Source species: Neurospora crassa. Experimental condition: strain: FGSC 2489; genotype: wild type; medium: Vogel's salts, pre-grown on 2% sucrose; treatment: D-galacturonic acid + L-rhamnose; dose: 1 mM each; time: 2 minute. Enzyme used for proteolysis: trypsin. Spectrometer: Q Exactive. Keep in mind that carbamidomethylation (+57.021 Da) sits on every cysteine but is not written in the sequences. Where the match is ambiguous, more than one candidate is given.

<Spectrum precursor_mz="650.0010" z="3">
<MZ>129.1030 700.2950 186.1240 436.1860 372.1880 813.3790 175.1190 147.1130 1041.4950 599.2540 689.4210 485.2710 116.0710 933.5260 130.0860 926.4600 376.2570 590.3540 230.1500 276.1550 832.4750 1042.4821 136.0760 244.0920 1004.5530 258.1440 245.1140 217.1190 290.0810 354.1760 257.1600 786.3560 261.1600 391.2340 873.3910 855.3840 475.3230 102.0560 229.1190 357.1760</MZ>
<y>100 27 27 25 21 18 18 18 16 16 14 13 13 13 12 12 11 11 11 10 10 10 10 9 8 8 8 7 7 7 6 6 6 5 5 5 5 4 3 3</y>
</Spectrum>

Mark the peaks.
ion	m/z
y1+ +K	147.1130
y3+ +TK	376.2570
y4+ +V	475.3230
y5+ +D	590.3540
y6+ +V	689.4210
y7+ +E[+14.0157]	832.4750
y8+ +T	933.5260
y9+ +A	1004.5530
b8+	786.3560
b9+ +S	873.3910
y1-H2O+	129.1030
y1-NH3+	130.0860
b9-H2O+	855.3840
internal GDA	244.0920
internal KGDA	372.1880
E immonium	102.0560

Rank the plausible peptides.
1) IGKGDAEDSAATE[+14.0157]VDVTKK (confidence 0.90)

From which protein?
Large ribosomal subunit protein uL3 (rpl-3, P59671), residues 286 to 304.

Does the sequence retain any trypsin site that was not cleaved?
2 missed, following K3 and K18.

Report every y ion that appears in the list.
y1, y3, y4, y5, y6, y7, y8 and y9.

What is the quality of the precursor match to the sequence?
Compared with the calculated m/z (650.0005), the error amounts to +0.8 ppm.